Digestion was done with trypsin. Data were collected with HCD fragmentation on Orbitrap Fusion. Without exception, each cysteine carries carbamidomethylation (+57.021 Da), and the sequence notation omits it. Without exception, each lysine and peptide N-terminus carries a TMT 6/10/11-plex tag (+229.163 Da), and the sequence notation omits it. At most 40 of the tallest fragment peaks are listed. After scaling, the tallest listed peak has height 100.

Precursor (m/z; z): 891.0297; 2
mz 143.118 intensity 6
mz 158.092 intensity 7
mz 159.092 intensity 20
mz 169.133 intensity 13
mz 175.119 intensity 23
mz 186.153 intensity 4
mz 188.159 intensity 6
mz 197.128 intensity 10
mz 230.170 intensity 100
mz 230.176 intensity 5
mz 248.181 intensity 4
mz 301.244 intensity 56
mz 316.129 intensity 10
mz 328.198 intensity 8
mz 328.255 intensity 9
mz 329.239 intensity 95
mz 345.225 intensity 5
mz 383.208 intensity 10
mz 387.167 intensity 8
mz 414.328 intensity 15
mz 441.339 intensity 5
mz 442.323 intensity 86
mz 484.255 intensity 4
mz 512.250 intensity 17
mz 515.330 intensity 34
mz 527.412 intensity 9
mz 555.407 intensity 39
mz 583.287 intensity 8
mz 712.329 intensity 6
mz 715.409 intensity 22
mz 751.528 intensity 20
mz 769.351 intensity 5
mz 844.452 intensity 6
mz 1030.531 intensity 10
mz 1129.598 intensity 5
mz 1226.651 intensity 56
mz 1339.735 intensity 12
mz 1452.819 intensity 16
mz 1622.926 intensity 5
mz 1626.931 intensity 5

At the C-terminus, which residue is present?
It is arginine (R).

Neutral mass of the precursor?
Using (m/z − 1.00728) × 2, the mass is 1780.045 Da.

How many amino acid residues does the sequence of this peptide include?
Residues: 14.

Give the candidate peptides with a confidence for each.
VLLPVWEAEGLGLR
Match probability: 0.99
Next best: none in contention

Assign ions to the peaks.
158.092 [y1-NH3] | 159.092 [Imm-W] | 169.133 [internal PV-CO] | 175.119 [y1] | 197.128 [internal PV] | 230.170 [tag ion] | 301.244 [a1] | 316.129 [internal WE] | 328.198 [y3-NH3] | 329.239 [b1] | 345.225 [y3] | 383.208 [internal PVW] | 387.167 [internal WEA] | 414.328 [a2] | 442.323 [b2] | 512.250 [internal PVWE] | 515.330 [y5] | 527.412 [a3] | 555.407 [b3] | 583.287 [internal PVWEA] | 712.329 [internal PVWEAE] | 715.409 [y7] | 751.528 [b5] | 844.452 [y8] | 1030.531 [y9] | 1129.598 [y10] | 1226.651 [y11] | 1339.735 [y12] | 1452.819 [y13]

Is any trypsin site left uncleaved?
No missed sites.